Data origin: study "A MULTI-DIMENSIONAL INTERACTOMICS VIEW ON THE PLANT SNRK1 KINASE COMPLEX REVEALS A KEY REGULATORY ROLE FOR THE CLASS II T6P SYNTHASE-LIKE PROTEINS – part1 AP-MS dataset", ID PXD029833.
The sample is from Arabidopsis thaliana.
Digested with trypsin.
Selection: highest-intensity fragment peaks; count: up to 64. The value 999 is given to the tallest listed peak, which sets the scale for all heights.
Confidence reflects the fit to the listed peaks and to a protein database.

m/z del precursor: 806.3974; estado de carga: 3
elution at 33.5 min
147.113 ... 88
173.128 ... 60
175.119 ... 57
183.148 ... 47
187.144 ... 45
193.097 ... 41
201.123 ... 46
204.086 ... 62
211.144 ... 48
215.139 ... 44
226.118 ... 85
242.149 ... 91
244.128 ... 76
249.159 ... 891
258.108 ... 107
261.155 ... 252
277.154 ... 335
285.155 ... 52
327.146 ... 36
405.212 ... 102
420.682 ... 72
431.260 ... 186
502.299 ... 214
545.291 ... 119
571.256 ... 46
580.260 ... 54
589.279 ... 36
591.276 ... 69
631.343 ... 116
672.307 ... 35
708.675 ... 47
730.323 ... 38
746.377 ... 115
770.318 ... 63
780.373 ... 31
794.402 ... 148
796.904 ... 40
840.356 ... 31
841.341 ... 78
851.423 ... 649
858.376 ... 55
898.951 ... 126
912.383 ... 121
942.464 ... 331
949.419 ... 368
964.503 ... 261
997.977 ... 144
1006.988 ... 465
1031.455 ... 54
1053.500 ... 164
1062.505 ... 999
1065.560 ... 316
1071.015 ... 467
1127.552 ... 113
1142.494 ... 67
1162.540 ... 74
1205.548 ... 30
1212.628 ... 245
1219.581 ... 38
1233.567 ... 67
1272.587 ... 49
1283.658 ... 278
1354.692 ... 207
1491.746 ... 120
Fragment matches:
m/z 147.113: y(1)+ +K
m/z 261.155: y(2)+ +N
m/z 431.260: y(4)+ +GI
m/z 502.299: y(5)+ +A
m/z 631.343: y(6)+ +E
m/z 794.402: y(7)+ +Y
m/z 851.423: y(8)+ +G
m/z 964.503: y(9)+ +L
m/z 1065.560: y(10)+ +T
m/z 1212.628: y(11)+ +F
m/z 1283.658: y(12)+ +A
m/z 1354.692: y(13)+ +A
m/z 1491.746: y(14)+ +H
m/z 746.377: y(14)++
m/z 796.904: y(15)++ +T
m/z 898.951: y(17)++ +GF
m/z 942.464: y(18)++ +S
m/z 1006.988: y(19)++ +E
m/z 1071.015: y(20)++ +Q
m/z 1127.552: y(21)++ +L
m/z 277.154: b(2)+ +YL
m/z 405.212: b(3)+ +Q
m/z 1205.548: b(11)+
m/z 244.128: y(2)-NH3+
m/z 997.977: y(19)-H2O++
m/z 1062.505: y(20)-NH3++
m/z 249.159: a(2)+
m/z 187.144: TL-CO internal
m/z 215.139: TL internal
m/z 242.149: LQ internal
m/z 258.108: QE internal
m/z 285.155: GIN internal
Proposed peptides:
#1 YLQESGFTHAAFTLGYEAGINK | confident
Modified residues: none
Formula: C111H161N27O34
Calculated mass: 2416.1699 Da
Error: +0.2 ppm
Explained intensity: 77%
Order not shown by the fragments: G6-F7, G19-I20